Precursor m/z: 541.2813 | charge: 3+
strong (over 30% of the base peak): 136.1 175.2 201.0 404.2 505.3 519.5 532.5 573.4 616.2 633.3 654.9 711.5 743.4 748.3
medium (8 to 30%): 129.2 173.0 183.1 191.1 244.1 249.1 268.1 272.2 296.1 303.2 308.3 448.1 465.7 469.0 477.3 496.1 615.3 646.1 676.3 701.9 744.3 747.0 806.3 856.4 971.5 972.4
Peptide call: EAIYRQLDQTTQR
How sure: secure
PTMs: none; Chemical formula: C68H112N22O24; Share of listed intensity explained: 66%; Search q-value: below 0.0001
Matched peaks:
136.1 → imm(Y)
173.0 → a2
175.2 → y1
183.1 → b2-18
201.0 → b2
296.1 → b3-18
303.2 → y2
404.2 → y3
477.3 → b4
505.3 → y4
573.4 → y9^2+
615.3 → b5-18 or y5-18
633.3 → y5 or b5
654.9 → y10^2+
711.5 → y11^2+
743.4 → b6-18
744.3 → b6-18 iso1
747.0 → y12^2+
748.3 → y6
856.4 → b7-18
971.5 → b8-18 or y8-18

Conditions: The proteins were cleaved with trypsin. Spectra were recorded on Orbitrap Fusion using HCD fragmentation. Expect fragment mass errors of up to 0.5 m/z.